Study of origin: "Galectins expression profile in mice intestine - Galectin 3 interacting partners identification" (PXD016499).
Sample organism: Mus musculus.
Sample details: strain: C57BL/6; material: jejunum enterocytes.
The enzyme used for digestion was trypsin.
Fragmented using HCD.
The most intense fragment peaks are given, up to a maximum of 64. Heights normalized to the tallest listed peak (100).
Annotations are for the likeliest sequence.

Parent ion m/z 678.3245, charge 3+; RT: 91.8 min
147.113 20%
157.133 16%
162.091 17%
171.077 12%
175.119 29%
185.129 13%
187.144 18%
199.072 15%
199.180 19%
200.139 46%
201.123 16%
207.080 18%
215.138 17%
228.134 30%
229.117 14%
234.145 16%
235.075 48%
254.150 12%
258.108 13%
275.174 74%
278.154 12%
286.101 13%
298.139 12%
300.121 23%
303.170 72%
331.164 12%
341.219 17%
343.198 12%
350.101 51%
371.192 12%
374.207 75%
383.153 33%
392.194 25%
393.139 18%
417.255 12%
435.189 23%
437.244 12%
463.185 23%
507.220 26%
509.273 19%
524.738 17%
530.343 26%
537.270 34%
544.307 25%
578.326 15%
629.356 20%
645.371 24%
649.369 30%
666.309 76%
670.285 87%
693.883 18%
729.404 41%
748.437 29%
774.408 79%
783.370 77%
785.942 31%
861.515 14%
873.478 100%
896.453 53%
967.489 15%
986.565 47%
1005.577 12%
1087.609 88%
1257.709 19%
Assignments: 147.113 (y1); 278.154 (y2); 392.194 (y3); 507.220 (y4); 670.285 (y5); 783.370 (y6); 896.453 (y7); 967.489 (y8); 303.170 (b2); 374.207 (b3); 537.270 (b4); 666.309 (b5); 275.174 (a2); 509.273 (a4); 300.121 (internal-PSD); 393.139 (internal-YDN)
Best candidate: (+26.02)-LYAYEPSDTALLYDNMK
Confidence: 90%
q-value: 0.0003
Neutral mass: 2031.952 Da
Order not shown by the fragments: L1-Y2, P6-T9